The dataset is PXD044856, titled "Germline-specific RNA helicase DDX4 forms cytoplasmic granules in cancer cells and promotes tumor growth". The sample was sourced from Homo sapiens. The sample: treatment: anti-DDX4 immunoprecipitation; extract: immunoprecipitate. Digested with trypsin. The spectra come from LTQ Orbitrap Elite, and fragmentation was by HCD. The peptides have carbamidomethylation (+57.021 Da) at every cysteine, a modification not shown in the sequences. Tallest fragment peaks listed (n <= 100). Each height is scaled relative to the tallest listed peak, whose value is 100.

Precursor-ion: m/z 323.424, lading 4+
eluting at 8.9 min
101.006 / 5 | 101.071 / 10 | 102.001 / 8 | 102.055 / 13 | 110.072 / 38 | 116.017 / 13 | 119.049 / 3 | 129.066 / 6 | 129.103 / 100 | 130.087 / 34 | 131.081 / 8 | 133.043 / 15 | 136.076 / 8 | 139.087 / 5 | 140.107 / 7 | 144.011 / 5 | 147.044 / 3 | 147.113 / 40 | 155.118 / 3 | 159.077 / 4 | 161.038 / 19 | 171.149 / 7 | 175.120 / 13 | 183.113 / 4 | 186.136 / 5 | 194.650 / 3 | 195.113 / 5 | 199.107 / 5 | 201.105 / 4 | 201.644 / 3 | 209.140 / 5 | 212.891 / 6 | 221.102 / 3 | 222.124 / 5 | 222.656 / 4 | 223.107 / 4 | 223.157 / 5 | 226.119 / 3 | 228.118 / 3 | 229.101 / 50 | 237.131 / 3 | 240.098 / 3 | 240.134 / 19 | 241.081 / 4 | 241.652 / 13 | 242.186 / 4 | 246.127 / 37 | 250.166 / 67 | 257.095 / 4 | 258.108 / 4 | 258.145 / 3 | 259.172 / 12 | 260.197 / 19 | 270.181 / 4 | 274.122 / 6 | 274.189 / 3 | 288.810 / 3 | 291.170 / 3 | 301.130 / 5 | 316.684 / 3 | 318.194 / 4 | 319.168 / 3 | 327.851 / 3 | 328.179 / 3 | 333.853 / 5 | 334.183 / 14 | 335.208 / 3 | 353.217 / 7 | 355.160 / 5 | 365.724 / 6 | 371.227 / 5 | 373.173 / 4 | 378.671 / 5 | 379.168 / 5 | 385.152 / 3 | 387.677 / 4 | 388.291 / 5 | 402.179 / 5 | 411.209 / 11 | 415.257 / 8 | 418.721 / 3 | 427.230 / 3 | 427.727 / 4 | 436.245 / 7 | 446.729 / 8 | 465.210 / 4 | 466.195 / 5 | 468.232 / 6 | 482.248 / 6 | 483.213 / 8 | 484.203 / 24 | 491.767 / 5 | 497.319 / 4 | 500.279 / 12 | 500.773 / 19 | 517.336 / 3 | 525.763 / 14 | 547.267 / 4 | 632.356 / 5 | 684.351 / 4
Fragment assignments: 147.113 is y1 +K | 260.197 is y2 +L | 388.291 is y3 +K | 194.650 is y3++ | 517.336 is y4 +E | 259.172 is y4++ | 632.356 is y5 +D | 316.684 is y5++ | 274.122 is b2 +CI | 402.179 is b3 +Q | 387.677 is b6++ +EKD | 129.103 is y1-H2O | 130.087 is y1-NH3 | 242.186 is y2-H2O | 186.136 is y3-NH3++ | 250.166 is y4-H2O++ | 436.245 is y7-H2O++ | 500.279 is y8-H2O++ | 500.773 is y8-NH3++ | 385.152 is b3-NH3 | 378.671 is b6-H2O++ | 379.168 is b6-NH3++ | 133.043 is a1 | 246.127 is a2 | 319.168 is precursor-NH3++++ | 353.217 is EKL-H2O internal | 355.160 is EKD-H2O internal | 371.227 is EKL internal | 373.173 is EKD internal | 101.071 is Imm-Q | 102.055 is Imm-E
Peptide candidates: {"CIQEKDEKLK": 0.99}
Modified residues: only the fixed ones
Molecular formula: C54H95N15O19S
Calculated mass: 1289.6649 Da
Intensity explained: 48%
Backbone bonds with an ion: 7 of 9
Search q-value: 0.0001
Source protein: Kinectin (KTN1, Q86UP2)
Stretches of unproven order: C1-I2, E4-K5